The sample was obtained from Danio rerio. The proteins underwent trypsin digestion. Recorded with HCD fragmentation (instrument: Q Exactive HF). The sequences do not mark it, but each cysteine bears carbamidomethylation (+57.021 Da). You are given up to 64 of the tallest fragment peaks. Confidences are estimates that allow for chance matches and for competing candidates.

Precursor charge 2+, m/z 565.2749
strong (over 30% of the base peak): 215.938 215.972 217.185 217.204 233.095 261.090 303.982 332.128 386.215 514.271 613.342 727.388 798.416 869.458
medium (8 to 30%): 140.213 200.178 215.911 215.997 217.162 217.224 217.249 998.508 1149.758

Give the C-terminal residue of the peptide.
Arginine [R].

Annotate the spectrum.
y3 +PNR = 386.215, y4 +Q = 514.271, y5 +V = 613.342, y6 +N = 727.388, y7 +A = 798.416, y8 +A = 869.458, y9 +E = 998.508, b2 +ME = 261.090, b3 +A = 332.128, a2 = 233.095

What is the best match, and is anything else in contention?
1) MEAANVQPNR - confident